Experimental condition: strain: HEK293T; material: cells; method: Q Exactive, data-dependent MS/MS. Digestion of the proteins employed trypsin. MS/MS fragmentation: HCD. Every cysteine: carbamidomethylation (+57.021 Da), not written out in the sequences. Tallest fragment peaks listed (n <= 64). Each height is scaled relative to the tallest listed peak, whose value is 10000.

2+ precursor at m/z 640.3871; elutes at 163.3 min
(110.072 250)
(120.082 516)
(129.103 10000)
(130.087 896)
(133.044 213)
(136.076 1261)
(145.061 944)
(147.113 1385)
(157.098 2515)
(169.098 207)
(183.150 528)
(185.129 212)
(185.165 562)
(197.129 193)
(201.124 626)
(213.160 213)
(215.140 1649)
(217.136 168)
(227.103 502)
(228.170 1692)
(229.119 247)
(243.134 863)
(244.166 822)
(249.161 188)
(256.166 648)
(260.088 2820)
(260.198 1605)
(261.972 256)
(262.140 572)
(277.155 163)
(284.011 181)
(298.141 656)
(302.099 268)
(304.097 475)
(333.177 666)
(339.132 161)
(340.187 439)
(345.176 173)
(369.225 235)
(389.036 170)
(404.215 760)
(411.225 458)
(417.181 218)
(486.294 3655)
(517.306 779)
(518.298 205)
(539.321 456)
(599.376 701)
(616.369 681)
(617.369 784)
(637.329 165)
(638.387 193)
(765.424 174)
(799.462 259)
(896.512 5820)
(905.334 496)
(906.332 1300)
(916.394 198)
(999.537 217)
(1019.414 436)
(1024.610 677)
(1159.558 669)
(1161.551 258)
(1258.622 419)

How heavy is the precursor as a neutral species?
1278.760 Da; that is (m/z − 1.00728) times 2.

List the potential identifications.
[Carbamyl]-IVKPAEIPELK
How sure: 0.99

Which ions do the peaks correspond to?
129.103: a1
896.512: y8
486.294: y4
157.098: b1
228.170: a2
215.140: internal-EI-CO
260.198: y2
147.113: y1
130.087: y1-NH3
243.134: internal-EI
599.376: y5
1024.610: y9
298.141: internal-PAE
256.166: b2
227.103: internal-PE
411.225: internal-PAEI
340.187: internal-EIP
799.462: y7
169.098: internal-PA

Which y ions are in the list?
y1, y2, y4, y5, y7, y8 and y9.